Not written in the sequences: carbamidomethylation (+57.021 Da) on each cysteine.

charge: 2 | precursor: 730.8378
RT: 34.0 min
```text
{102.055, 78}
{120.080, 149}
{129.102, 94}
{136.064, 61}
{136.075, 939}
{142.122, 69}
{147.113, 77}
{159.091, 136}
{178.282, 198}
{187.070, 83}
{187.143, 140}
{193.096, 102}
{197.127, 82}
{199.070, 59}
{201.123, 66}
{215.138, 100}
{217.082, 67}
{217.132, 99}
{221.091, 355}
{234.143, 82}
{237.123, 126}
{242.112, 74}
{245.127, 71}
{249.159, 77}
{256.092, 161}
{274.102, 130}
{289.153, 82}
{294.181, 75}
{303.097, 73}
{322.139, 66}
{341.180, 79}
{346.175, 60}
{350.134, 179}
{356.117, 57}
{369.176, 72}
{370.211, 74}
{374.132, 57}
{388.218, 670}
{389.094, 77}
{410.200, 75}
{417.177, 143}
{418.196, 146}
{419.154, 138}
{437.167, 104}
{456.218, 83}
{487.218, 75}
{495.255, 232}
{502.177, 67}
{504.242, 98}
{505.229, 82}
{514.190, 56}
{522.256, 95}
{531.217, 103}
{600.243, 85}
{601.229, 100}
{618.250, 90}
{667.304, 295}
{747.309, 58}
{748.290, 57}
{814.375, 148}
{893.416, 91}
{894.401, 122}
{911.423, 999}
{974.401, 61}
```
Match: YGESLPFGDNSFK, 99%
Modifications: none
Elemental formula: C67H93N15O22
Share of listed intensity explained: 62%
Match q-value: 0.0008
Order not shown by the fragments: Y1-G2, G8-D9, N10-S11
Assigned peaks: 102.06 [imm. E] | 120.08 [imm. F] | 129.10 [y1-H2O] | 136.08 [imm. Y] | 147.11 [y1] | 187.07 [GE internal] | 193.10 [a2] | 199.07 [ES-H2O internal] | 201.12 [SL internal] | 217.08 [ES internal] | 217.13 [PF-CO internal] | 221.09 [b2] | 245.13 [PF internal] | 256.09 [GES-H2O internal] | 274.10 [GES internal] | 294.18 [y2] | 322.14 [a3] | 350.13 [b3] | 374.13 [GDNS internal] | 417.18 [PFGD internal] | 419.15 [b4-H2O] | 437.17 [b4] | 456.22 [y8(2+)] | 495.26 [y4] | 504.24 [y9-NH3(2+)] | 531.22 [PFGDN internal] | 618.25 [PFGDNS internal] | 667.30 [y6] | 814.38 [y7] | 893.42 [y8-H2O] | 894.40 [y8-NH3] | 911.42 [y8]

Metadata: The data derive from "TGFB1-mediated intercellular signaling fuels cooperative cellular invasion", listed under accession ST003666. The analysed material came from Homo sapiens. Conditions of this sample: material: conditioned medium; strain: follower subpopulation. Peptides were produced with trypsin as the protease. Fragmentation was carried out by HCD, with Thermo Orbitrap Fusion Lumos Tribrid as the instrument.